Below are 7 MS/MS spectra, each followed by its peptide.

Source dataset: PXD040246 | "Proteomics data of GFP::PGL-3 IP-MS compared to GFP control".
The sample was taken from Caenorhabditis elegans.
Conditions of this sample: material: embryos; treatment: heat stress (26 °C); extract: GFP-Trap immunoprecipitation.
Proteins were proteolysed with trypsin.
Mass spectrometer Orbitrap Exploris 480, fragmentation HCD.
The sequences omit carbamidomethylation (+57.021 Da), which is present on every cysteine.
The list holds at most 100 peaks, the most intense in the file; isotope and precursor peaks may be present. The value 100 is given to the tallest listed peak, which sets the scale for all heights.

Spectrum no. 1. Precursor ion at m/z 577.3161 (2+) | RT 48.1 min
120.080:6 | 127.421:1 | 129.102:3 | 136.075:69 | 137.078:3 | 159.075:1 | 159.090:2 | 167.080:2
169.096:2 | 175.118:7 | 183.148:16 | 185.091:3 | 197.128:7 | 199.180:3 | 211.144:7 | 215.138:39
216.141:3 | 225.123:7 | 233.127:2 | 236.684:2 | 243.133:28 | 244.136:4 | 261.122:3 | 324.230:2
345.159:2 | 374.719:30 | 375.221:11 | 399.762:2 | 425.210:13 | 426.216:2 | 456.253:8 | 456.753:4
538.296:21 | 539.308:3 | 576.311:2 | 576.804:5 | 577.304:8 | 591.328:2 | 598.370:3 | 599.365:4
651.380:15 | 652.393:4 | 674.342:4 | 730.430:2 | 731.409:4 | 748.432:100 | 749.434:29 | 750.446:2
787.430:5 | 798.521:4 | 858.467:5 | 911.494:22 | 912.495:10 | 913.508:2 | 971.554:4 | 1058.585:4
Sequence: ELYPLLSYR (prob. 99%)
Modifications: none
Bond coverage: 6 of 8
Protein match: Phenylalanine--tRNA ligase beta subunit (fars-3, Q19713)
Residues the ladder does not order: E1-L2, S7-Y8
Annotation: y1 +R 175.118; y3 +SY 425.210; y4 +L 538.296; y5 +L 651.380; y6 +P 748.432; y6^2+ 374.719; y7 +Y 911.494; y7^2+ 456.253; b2 +EL 243.133; y6-NH3 731.409; b2-H2O 225.123; a2 215.138; internal PL-CO 183.148; internal PL 211.144; internal YP-CO 233.127; internal YP 261.122; Imm-Y 136.075; Imm-Y isotope 137.078; a2 isotope 216.141; b2 isotope 244.136; y6^2+ isotope 375.221; y3 isotope 426.216; y7^2+ isotope 456.753; y6 isotope 749.434; y7 isotope 912.495

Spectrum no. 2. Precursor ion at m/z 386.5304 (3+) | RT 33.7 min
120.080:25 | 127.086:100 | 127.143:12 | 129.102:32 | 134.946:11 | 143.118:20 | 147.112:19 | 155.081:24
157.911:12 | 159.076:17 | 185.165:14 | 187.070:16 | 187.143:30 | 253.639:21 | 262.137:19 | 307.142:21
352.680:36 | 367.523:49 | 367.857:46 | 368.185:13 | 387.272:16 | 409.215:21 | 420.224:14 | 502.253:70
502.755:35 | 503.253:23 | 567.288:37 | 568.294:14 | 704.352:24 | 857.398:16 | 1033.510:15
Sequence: GPGELHFLCK (prob. 99%)
Modifications: only the fixed ones
Bond coverage: 7 of 9
Protein match: Chromobox protein homolog hpl-2 (hpl-2, G5EDE2)
Residues the ladder does not order: G3-L5
Annotation: y1 +K 147.112; y2 +C 307.142; y3 +L 420.224; y4 +F 567.288; y5 +H 704.352; y5^2+ 352.680; y8^2+ +GEL 502.253; y9^3+ +P 367.523; b2 +GP 155.081; y1-H2O 129.102; a2 127.086; internal GE-CO 159.076; internal GE 187.070; Imm-F 120.080; y9^3+ isotope 367.857; y8^2+ isotope 502.755; y8^2+ 2nd isotope 503.253; y4 isotope 568.294

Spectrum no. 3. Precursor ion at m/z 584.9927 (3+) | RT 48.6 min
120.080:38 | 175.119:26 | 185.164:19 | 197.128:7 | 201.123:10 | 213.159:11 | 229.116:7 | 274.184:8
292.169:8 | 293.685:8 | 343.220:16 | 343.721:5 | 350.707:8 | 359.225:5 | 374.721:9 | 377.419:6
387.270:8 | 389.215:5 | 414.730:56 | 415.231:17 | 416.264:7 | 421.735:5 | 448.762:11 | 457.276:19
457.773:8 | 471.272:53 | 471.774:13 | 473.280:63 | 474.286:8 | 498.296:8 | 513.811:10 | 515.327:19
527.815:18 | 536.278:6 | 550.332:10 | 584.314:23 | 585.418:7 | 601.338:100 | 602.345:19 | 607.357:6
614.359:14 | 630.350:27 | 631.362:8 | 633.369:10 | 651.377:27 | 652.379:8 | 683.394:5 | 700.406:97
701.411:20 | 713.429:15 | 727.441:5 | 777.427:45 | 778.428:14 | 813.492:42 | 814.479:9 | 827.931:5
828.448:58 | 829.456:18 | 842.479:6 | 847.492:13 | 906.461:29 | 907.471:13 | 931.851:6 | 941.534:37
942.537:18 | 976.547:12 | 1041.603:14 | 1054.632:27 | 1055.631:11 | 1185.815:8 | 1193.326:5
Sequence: LVSHLTPVEFDQLVR (prob. 99%)
Modifications: none
Bond coverage: 11 of 14
Protein match: Uncharacterized protein F36G3.2 (F36G3.2, Q09318)
Residues the ladder does not order: L1-V2, S3-L5
Annotation: y1 +R 175.119; y2 +V 274.184; y3 +L 387.270; y4 +Q 515.327; y5 +D 630.350; y6 +F 777.427; y6^2+ 389.215; y7 +E 906.461; b2 +LV 213.159; b5 +SHL 550.332; b6 +T 651.377; b7^2+ +P 374.721; b8 +V 847.492; b9 +E 976.547; y4-NH3 498.296; b6-H2O 633.369; a2 185.164; Imm-F 120.080; b6 isotope 652.379; y6 isotope 778.428; y7 isotope 907.471

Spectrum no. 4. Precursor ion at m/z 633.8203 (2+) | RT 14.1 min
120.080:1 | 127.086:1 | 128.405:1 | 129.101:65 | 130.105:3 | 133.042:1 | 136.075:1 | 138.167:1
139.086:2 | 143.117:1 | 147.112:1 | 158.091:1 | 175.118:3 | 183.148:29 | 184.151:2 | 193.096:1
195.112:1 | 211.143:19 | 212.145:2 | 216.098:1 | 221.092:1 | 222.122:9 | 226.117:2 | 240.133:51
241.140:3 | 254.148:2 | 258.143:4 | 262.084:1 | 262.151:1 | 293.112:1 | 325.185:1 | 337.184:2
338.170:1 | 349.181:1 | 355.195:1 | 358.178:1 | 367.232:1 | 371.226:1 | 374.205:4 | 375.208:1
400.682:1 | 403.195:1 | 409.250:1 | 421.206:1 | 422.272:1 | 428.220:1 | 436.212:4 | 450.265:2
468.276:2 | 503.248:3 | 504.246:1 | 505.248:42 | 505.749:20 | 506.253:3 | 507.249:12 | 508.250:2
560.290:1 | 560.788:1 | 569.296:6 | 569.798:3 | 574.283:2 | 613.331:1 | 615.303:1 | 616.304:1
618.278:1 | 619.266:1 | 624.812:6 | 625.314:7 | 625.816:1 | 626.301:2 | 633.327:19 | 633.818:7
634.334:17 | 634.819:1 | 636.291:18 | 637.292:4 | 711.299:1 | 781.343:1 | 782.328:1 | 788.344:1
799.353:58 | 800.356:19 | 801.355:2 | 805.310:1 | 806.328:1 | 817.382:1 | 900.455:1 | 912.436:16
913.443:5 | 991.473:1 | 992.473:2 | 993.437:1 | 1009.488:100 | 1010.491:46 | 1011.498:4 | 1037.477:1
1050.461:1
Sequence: EKPIYEASSSR (prob. 99%)
Modifications: none
Bond coverage: 10 of 10
Protein match: P-granule-associated protein deps-1 (deps-1, Q9N303)
Residues the ladder does not order: none
Annotation: y1 +R 175.118; y2 +S 262.151; y3 +S 349.181; y4 +S 436.212; y5 +A 507.249; y6 +E 636.291; y7 +Y 799.353; y8 +I 912.436; y9 +P 1009.488; y9^2+ 505.248; y10^2+ +K 569.296; b2 +EK 258.143; b3 +P 355.195; b4 +I 468.276; b9^2+ 503.248; y1-NH3 158.091; y6-H2O 618.278; y6-NH3 619.266; y7-H2O 781.343; y7-NH3 782.328; y9-H2O 991.473; y10-H2O^2+ 560.290; b2-H2O 240.133; b3-H2O 337.184; b3-NH3 338.170; b4-H2O 450.265; b5-H2O 613.331; prec-H2O^2+ 624.812; prec^2+ 633.818; internal PI-CO 183.148; internal PI 211.143; internal YE 293.112; internal PIY 374.205; internal PIYEA 574.283; Imm-Y 136.075; internal PI-CO isotope 184.151; internal PI isotope 212.145; internal PIY isotope 375.208; y9^2+ isotope 505.749; y9^2+ 2nd isotope 506.253; y5 isotope 508.250; y10-H2O^2+ isotope 560.788; y10^2+ isotope 569.798; prec-H2O^2+ isotope 625.314; prec-H2O^2+ 2nd isotope 625.816; y6 isotope 637.292; y7 isotope 800.356; y7 2nd isotope 801.355; y8 isotope 913.443; y9 isotope 1010.491; y9 2nd isotope 1011.498

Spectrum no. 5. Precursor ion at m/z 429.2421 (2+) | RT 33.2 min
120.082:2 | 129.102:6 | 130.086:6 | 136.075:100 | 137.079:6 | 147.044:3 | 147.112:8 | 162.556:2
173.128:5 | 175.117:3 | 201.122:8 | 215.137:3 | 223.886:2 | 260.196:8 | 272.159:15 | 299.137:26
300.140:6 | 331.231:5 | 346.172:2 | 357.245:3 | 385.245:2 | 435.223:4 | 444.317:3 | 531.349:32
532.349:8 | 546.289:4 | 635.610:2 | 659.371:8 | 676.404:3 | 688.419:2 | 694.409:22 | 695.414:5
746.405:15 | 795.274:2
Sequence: YYSLAIK (prob. 99%)
Modifications: none
Bond coverage: 6 of 6
Protein match: E3 ubiquitin-protein ligase bre-1 (rfp-1, P34537)
Residues the ladder does not order: none
Annotation: y1 +K 147.112; y2 +I 260.196; y3 +A 331.231; y4 +L 444.317; y5 +S 531.349; y6 +Y 694.409; y1-H2O 129.102; y1-NH3 130.086; y6-H2O 676.404; a2 299.137; internal SL-CO 173.128; internal SL 201.122; internal SLA 272.159; internal SLAI 385.245; internal YSLA 435.223; Imm-Y 136.075; Imm-Y isotope 137.079; a2 isotope 300.140; y5 isotope 532.349; y6 isotope 695.414

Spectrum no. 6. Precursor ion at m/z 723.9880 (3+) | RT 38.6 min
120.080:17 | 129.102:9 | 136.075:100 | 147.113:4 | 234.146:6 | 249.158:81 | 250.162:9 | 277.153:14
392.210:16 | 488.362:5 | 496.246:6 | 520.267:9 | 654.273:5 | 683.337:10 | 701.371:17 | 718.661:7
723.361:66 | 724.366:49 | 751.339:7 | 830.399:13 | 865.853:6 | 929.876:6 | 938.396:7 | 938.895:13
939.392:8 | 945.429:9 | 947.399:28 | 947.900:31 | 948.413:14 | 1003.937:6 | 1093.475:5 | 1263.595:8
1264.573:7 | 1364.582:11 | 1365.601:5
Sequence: YIYNDHTGNFDFYQGTSK (prob. 99%)
Modifications: none
Bond coverage: 12 of 17
Protein match: SKN-1 Dependent Zygotic transcript (sdz-30, O02297)
Residues the ladder does not order: N4-D5, T7-F10, G15-T16
Annotation: y1 +K 147.113; y2 +S 234.146; y4 +GT 392.210; y5 +Q 520.267; y6 +Y 683.337; y7 +F 830.399; y8 +D 945.429; y12 1364.582; y13^2+ +H 751.339; y15^2+ +ND 865.853; y16^2+ +Y 947.399; y17^2+ +I 1003.937; b2 +YI 277.153; y1-H2O 129.102; y16-H2O^2+ 938.396; y16-NH3^2+ 938.895; a2 249.158; Imm-F 120.080; Imm-Y 136.075; a2 isotope 250.162; y16-NH3^2+ isotope 939.392; y16^2+ isotope 947.900

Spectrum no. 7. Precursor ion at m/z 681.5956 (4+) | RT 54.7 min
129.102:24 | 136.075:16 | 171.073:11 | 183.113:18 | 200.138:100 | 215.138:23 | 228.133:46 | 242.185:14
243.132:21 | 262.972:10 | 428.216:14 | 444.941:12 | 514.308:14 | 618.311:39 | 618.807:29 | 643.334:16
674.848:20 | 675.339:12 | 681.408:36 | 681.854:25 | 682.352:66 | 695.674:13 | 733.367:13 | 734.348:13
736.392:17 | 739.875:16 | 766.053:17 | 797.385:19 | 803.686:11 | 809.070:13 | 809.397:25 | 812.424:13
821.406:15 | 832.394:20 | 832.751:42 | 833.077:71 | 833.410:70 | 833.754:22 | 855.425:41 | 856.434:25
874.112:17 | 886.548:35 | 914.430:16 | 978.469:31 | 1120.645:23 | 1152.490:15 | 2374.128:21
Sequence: NLAEVLKEYADEIGVSHPDEPNRK (prob. 90%)
Modifications: none
Bond coverage: 9 of 23
Protein match: HTH OST-type domain-containing protein (lotr-1, A5Z2T6)
Residues the ladder does not order: N1-L2, V5-K7, E8-Y9, A10-E12, G14-H17, P18-E20, P21-K24
Annotation: y4 514.308; y7 +PDE 855.425; y11^2+ 618.311; y12^2+ +I 674.848; y15^2+ +ADE 832.394; y17^2+ +EY 978.469; y20^3+ +VLK 766.053; y21^3+ +E 809.070; y22^3+ +A 832.751; b2 +NL 228.133; b4 +AE 428.216; y1-H2O 129.102; a2 200.138; internal EI-CO 215.138; internal LK 242.185; internal EI 243.132; Imm-Y 136.075; y11^2+ isotope 618.807; y7 isotope 856.434